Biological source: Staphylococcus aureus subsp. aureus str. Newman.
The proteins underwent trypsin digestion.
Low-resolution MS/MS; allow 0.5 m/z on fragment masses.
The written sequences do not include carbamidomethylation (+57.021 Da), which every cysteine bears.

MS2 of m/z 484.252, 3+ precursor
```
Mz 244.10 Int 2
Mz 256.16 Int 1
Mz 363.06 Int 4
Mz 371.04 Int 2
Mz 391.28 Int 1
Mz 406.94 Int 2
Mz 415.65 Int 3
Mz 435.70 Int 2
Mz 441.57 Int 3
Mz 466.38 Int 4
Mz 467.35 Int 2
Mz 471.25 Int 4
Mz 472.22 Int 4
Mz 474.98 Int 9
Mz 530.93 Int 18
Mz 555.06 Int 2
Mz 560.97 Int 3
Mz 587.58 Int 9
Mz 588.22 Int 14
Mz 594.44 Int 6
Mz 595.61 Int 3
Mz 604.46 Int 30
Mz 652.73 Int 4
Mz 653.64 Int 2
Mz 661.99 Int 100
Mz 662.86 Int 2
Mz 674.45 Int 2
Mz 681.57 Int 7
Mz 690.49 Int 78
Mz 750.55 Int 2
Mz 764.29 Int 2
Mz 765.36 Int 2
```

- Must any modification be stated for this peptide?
  No.

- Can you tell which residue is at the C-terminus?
  Lysine, written K.

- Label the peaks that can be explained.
  530.93	y9++
604.46	y10++ +F
661.99	y11++ +D
690.49	y12++ +G
244.10	b3 +AGD
560.97	b10++

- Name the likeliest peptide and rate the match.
  AGDFTEEKLELAK [very high, 99%]

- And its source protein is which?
  Uncharacterized protein (NWMN_1187, A0A0H3KCG1), residues 340 to 352.